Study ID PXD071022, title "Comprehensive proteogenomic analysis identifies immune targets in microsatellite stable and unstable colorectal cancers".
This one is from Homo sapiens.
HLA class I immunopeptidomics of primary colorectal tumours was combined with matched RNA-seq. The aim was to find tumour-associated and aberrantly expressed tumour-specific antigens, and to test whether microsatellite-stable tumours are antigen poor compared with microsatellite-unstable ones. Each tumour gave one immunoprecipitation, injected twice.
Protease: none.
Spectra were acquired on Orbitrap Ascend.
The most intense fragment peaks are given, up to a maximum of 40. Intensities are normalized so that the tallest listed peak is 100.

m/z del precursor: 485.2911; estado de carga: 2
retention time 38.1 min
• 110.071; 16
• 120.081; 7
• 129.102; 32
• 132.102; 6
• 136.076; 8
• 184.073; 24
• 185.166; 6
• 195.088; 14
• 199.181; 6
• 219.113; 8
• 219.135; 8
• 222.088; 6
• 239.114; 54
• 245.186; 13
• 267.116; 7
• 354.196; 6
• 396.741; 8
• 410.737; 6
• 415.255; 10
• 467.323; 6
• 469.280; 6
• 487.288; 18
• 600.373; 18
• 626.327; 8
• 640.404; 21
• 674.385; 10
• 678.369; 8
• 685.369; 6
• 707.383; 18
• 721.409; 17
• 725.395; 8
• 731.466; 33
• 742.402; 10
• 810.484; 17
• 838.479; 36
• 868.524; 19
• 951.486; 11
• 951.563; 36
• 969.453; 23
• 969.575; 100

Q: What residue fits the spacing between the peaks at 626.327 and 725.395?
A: With a residue mass of 99.068, valine (V) matches the gap of 99.068.

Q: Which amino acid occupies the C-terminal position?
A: Leucine or isoleucine, L/I.

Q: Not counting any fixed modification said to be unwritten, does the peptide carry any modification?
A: No, none to report.

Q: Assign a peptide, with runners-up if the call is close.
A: {"THSATKVLI": "very high, 99%"}

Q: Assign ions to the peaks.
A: 110.071 (imm(H)); 132.102 (y1); 239.114 (b2); 245.186 (y2); 354.196 (b7-H2O^2+); 410.737 (b8-H2O^2+); 626.327 (b6); 707.383 (b7-H2O); 725.395 (b7); 731.466 (y7); 810.484 (a8); 838.479 (b8); 868.524 (y8); 969.575 (parent)

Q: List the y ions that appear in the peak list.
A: y1, y2, y7 and y8.

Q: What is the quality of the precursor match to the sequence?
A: Compared with the calculated m/z (485.2900), the error amounts to +2.2 ppm.